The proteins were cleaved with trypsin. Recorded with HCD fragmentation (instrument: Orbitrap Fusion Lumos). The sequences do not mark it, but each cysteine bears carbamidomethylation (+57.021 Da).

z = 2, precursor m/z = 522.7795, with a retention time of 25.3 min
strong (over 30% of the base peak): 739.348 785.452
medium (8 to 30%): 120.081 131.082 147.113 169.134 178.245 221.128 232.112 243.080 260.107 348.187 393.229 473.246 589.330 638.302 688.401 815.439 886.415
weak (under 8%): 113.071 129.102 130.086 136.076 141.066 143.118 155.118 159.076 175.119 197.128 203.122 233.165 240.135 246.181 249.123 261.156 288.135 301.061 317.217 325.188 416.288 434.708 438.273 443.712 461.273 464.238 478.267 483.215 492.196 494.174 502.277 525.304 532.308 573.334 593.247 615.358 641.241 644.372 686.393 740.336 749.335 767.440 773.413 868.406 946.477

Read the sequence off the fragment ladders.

Converting the precursor at m/z 522.7795 (2+) to neutral mass gives 1043.544 Da.

Beginning at water plus a proton (19.018), read the y ions from the C-terminus:
y1 147.113: +128.095 = K
y ion 261.156: +114.043 = a gap consistent with N, or G + G
y ion 348.187: +87.031 = S
y ion 461.273: +113.086 = L/I
y ion 532.308: +71.035 = A
y ion 589.330: +57.022 = G
y ion 688.401: +99.071 = V
y ion 785.452: +97.051 = P
Remaining mass between the last y ion and MH+: 259.10 = a gap that fits C(+57.02) + V, or M + Q (order open)

What the steps support is <259.10>PVGALS<114.043>K; they leave the rest open. Each L may be isoleucine.

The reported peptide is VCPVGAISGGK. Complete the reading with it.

259.10 = VC[Carbamidomethyl] (calculated 259.099)
114.043 = GG (calculated 114.043)
Total: 1043.543 Da calculated, 1043.544 Da from the precursor.

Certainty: near certain
Assigned peaks:
- y1 +K, 147.113
- y3 +GG, 261.156
- y4 +S, 348.187
- y5 +I, 461.273
- y6 +A, 532.308
- y7 +G, 589.330
- y8 +V, 688.401
- y9 +P, 785.452
- y9++, 393.229
- y10++ +C, 473.246
- b2 +VC, 260.107
- y1-H2O, 129.102
- y1-NH3, 130.086
- y9-H2O, 767.440
- y10-H2O++, 464.238
- a2, 232.112
- int PV-CO, 169.134
- int PV, 197.128
- int PVGA, 325.188
- int PVGAI, 438.273
- int PVGAIS, 525.304